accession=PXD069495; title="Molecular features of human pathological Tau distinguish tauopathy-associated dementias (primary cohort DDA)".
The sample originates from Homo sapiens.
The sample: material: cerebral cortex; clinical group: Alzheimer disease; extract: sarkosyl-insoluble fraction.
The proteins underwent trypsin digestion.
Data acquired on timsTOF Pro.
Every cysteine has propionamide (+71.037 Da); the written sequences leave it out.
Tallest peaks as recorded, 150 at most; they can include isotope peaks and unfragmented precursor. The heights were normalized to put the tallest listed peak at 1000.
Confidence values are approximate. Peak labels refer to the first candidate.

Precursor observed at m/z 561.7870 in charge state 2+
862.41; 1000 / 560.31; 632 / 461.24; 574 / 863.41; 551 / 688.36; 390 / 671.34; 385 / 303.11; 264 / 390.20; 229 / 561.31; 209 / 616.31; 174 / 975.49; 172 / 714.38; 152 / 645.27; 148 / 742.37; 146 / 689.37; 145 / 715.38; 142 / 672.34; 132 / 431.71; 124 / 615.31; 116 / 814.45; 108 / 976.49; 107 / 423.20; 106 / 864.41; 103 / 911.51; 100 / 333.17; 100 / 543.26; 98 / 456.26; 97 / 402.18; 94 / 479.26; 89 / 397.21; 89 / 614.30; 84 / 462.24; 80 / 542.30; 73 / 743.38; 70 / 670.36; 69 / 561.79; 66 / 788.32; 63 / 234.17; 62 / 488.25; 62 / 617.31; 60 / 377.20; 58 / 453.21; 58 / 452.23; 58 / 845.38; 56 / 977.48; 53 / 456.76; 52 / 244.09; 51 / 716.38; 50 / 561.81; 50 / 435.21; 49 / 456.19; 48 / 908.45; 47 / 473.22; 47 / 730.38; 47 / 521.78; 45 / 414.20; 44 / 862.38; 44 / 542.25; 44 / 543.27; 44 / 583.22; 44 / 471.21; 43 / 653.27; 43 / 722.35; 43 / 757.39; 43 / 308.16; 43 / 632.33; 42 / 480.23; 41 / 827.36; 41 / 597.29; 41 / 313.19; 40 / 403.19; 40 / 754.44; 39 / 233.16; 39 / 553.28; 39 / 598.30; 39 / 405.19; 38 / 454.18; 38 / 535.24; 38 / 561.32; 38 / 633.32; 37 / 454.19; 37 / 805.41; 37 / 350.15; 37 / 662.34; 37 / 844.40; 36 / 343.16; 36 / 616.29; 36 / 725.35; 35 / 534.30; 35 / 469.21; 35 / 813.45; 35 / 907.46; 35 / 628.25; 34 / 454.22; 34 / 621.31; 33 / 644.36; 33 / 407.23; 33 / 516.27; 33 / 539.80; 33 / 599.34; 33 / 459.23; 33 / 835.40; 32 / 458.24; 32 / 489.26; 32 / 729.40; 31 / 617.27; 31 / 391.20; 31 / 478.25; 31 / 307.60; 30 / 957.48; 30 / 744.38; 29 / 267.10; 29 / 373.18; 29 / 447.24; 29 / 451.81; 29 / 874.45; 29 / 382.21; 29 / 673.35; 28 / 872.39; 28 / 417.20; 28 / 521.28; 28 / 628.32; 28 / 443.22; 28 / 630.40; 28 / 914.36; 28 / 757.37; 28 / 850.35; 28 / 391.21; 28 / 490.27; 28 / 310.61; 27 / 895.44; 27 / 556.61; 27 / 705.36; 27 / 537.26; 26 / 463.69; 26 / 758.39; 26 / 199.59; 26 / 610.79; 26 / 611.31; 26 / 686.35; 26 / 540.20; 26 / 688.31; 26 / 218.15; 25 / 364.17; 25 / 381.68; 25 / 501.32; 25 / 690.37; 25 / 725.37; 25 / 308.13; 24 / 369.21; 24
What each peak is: y2+ (218.15) | y3+ (333.17) | y4+ (390.20) | y5+ (461.24) | y7+ (688.36) | y8+ (862.41) | y8++ (431.71) | y9+ (975.49) | y9++ (488.25) | b3+ (435.21) | b5+ (662.34) | y4-NH3+ (373.18) | y5-H2O+ (443.22) | y6-H2O+ (542.30) | y6-NH3+ (543.27) | y7-H2O+ (670.36) | y7-NH3+ (671.34) | y8-H2O+ (844.40) | y8-NH3+ (845.38) | y8-NH3++ (423.20) | y9-H2O+ (957.48) | b3-H2O+ (417.20) | a2+ (233.16) | parent++ (561.79) | int AGD (244.09) | int CQ (303.11) | int CQV (402.18) | int CQVA (473.22) | int CQV isotope (403.19) | y5+ isotope (462.24) | y7-NH3+ isotope (672.34) | y7-NH3+ 2nd isotope (673.35) | y7+ isotope (689.37) | y7+ 2nd isotope (690.37) | y8+ isotope (863.41) | y8+ 2nd isotope (864.41) | y9+ isotope (976.49)
Hits: {"FLCQVAGDAK": "99%"}
Molecular formula: C49H79N13O15S; Calculated monoisotopic mass: 1121.5539 Da; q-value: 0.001; Protein: Neural cell adhesion molecule 1 (NCAM1, P13591); Observed mass: 1121.559 Da; Residues whose order the peaks leave open: Q4-V5, A9-K10